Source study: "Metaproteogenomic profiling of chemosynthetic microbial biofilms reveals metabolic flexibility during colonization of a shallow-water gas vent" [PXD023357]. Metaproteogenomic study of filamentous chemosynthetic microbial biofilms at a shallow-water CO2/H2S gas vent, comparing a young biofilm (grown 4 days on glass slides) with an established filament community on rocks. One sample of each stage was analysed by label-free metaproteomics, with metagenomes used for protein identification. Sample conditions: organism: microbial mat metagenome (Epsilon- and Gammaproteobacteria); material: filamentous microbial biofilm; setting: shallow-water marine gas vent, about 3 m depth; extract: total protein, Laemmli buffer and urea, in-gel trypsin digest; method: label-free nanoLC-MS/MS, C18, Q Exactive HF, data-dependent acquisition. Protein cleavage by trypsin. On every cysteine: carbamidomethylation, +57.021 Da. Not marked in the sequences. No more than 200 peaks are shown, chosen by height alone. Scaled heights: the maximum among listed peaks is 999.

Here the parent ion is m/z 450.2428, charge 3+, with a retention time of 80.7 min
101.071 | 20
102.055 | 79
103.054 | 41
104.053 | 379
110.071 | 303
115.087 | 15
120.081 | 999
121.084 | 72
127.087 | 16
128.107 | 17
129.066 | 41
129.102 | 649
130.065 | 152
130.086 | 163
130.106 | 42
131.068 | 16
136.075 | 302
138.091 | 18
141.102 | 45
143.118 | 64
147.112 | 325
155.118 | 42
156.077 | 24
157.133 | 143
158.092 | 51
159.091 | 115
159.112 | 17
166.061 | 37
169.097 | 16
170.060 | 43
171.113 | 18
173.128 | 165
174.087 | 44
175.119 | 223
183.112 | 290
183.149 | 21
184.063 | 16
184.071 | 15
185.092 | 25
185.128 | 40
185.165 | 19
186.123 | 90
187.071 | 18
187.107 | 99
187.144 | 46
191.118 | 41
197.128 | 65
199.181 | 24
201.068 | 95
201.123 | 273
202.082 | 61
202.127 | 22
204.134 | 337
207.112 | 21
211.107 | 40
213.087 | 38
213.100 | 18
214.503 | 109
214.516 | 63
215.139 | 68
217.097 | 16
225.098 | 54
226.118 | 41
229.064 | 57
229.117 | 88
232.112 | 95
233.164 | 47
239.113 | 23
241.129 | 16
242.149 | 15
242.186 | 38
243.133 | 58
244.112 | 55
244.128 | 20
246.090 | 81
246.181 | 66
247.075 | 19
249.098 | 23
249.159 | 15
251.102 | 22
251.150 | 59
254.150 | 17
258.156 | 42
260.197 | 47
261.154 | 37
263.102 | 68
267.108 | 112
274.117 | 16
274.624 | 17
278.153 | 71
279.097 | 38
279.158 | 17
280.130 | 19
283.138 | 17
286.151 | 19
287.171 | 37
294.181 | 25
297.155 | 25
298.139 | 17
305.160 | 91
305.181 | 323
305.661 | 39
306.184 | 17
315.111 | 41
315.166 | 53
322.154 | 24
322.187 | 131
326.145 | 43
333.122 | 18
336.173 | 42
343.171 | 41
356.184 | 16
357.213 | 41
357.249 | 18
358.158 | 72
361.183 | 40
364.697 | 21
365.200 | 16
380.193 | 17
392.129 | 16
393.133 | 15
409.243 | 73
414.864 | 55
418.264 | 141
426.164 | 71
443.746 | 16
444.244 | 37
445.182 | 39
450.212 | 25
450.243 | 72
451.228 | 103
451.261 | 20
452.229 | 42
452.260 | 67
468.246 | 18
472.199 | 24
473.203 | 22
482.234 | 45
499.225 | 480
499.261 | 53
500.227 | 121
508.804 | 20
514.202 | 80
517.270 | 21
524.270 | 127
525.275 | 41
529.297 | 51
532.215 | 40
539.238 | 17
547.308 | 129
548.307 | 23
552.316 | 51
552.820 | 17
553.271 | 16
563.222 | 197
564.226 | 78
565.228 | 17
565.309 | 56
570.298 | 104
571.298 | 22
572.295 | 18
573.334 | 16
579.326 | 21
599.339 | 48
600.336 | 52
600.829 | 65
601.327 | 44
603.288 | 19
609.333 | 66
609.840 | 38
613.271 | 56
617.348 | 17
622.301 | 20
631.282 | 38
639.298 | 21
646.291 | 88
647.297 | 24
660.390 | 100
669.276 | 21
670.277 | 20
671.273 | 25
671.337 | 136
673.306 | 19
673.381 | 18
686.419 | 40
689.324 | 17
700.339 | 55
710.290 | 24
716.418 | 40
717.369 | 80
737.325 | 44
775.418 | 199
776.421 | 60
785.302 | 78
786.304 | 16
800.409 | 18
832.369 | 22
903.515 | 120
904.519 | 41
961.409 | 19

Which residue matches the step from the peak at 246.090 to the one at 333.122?
The distance between the peaks is 87.032, which fits the residue mass of serine (S), 87.032.

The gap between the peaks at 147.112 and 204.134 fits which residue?
The peaks are 57.022 apart, matching glycine (G) with residue mass 57.021.

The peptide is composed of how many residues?
12 residues.

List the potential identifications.
* MNSLKDIEITGK (confident)

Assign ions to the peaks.
imm E	102.06
imm M	104.05
y1-H2O	129.10
y1-NH3	130.09
y1-H2O M+1	130.11
y1	147.11
y2-H2O	186.12
y2-NH3	187.11
y4-NH3²⁺	201.12
y2	204.13
b2-NH3	229.06
b2	246.09
y3-H2O	287.17
int(NSL-H2O)	297.16
y3	305.18
y3 M+1	306.18
b3-H2O	315.11
int(NSL)	315.17
y6-NH3²⁺	322.19
b3	333.12
int(LKD)	357.21
int(DIE)	358.16
y4	418.26
y8-NH3²⁺	443.75
int(SLKD)	444.24
parent³⁺	450.24
y8²⁺	452.26
y9²⁺	508.80
y5-H2O	529.30
y5	547.31
y5 M+1	548.31
y10²⁺	552.32
y10²⁺ M+1	552.82
y11-H2O²⁺	600.34
y11-NH3²⁺	600.83
y11-NH3²⁺ M+1	601.33
y11²⁺	609.33
y11²⁺ M+1	609.84
y6	660.39
b6	689.32
y7	775.42
y7 M+1	776.42
y8	903.52
y8 M+1	904.52

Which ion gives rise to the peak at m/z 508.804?
The peak at m/z 508.804 is y9²⁺: the last 9 residues (LKDIEITGK), charge 2+.